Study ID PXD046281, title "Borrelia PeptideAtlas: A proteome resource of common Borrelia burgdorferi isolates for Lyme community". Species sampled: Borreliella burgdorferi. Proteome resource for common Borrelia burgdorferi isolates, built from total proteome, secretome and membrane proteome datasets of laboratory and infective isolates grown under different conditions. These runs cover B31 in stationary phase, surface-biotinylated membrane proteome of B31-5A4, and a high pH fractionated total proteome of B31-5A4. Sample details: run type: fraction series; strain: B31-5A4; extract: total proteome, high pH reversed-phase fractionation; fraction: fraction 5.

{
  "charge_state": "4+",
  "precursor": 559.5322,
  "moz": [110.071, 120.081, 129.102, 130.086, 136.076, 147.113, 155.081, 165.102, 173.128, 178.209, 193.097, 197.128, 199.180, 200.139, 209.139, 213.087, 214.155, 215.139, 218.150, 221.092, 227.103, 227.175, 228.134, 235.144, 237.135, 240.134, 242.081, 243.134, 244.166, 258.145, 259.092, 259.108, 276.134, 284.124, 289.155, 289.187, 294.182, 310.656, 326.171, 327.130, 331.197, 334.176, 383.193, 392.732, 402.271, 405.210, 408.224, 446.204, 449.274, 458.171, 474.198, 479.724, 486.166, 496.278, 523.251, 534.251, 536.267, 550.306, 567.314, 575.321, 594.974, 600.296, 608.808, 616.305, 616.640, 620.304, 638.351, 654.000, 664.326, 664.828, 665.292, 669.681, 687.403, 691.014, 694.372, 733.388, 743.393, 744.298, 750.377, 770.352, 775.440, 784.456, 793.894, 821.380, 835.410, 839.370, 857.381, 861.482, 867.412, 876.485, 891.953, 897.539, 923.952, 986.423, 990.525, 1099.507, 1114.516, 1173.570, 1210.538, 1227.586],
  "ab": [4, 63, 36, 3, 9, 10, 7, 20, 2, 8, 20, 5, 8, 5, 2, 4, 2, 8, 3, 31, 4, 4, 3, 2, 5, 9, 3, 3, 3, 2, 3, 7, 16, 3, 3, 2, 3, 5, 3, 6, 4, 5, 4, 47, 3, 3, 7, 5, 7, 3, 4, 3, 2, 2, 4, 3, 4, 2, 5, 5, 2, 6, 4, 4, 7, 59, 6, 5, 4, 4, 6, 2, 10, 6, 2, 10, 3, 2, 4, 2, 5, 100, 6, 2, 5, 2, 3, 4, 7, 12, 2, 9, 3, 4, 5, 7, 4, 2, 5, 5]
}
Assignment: FQIIM[Oxidation]SHGDSIEKIPDNFK
How sure: 99%
Mods: oxidation on M5
Mass error: -2.0 ppm
Explained intensity: 37%
Observed mass: 2234.100 Da
Residues the ladder does not order: F1-Q2, H7-I11
Fragment ions:
mz,ion
147.113,y1
294.182,y2
408.224,y3
523.251,y4
620.304,y5
310.656,y5^2
733.388,y6
861.482,y7
990.525,y8
750.377,y13^2
793.894,y14^2
867.412,y15^2
923.952,y16^2
616.305,y16^3
654.000,y17^3
276.134,b2
129.102,y1-18
130.086,y1-17
835.410,y15-64^2
891.953,y16-64^2
259.108,b2-17
1227.586,b11-18
326.171,internal IPD
327.130,internal PDN
474.198,internal PDNF
110.071,immonium H
120.081,immonium F
616.640,y16^3 13C